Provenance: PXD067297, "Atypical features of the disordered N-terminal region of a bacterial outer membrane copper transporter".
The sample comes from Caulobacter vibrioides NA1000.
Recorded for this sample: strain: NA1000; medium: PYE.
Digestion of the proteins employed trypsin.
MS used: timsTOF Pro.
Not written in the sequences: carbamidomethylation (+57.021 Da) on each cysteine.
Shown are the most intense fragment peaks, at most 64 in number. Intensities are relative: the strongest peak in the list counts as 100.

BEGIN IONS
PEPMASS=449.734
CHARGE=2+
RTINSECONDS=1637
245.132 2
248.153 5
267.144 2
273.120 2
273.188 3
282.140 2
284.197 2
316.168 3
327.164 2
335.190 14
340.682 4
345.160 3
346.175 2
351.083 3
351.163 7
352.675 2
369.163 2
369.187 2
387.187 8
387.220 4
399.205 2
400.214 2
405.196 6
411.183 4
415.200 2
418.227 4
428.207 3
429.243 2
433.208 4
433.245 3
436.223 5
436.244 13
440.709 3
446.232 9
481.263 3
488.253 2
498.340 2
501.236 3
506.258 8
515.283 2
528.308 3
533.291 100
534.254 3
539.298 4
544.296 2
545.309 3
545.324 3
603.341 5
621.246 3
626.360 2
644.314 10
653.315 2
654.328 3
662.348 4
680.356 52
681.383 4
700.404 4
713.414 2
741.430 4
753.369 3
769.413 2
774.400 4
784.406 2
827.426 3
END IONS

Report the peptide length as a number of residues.
Residue count: 8.

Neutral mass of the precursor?
897.453 Da, obtained as 2 × (m/z − 1.00728).

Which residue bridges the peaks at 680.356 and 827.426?
The separation is 147.070, consistent with phenylalanine (F) at residue mass 147.068.

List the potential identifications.
AFFPTSTK
Match probability: 0.99

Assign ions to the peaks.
{"335.190": "y3", "340.682": "y6++", "346.175": "int FPT", "387.187": "int PTST", "418.227": "y4-H2O", "433.208": "int FPTS", "515.283": "y5-H2O", "533.291": "y5", "662.348": "y6-H2O", "680.356": "y6", "827.426": "y7"}

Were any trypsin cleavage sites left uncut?
None present.

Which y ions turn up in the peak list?
y3, y5, y6 and y7.

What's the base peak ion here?
You are looking at y5 at m/z 533.291, which corresponds to the last 5 residues (PTSTK), charge 1+.

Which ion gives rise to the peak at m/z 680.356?
The m/z 680.356 peak is y6, meaning the last 6 residues (FPTSTK), charge 1+.